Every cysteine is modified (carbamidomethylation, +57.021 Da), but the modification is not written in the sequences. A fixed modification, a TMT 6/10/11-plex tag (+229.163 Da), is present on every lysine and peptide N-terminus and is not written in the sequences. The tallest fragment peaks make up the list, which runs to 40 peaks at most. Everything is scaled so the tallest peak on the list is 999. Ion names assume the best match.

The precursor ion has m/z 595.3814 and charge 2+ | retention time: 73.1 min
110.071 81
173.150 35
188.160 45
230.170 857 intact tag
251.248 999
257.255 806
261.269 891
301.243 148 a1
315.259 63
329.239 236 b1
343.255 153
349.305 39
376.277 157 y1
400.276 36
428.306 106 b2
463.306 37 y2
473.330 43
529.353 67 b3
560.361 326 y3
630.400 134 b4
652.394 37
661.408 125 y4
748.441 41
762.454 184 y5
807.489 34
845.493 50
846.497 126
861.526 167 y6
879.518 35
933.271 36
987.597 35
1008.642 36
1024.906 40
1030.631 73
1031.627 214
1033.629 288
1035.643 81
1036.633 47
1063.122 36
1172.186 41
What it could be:
1) VVTTPSK 0.99
Formula: C48[13C]8H98N10[15N]2O15 | Cleavages seen: 6 of 6 | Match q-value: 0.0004 | Protein: CCR4-NOT transcription complex subunit 3 (A0A126Q9B1) | Organism: Mytilus galloprovincialis | Order not shown by the fragments: none

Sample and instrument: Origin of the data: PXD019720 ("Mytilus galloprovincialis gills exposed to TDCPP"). The sample is from Mytilus galloprovincialis. Recorded for this sample: run type: fraction series; material: gills; mixed conditions: control, solvent control (acetone) and TDCPP 10 µg/L at 7 and 28 days; extract: high pH reversed-phase peptide fraction; fraction: fraction 6. Digestion protease: trypsin. Instrument = LTQ Orbitrap Elite.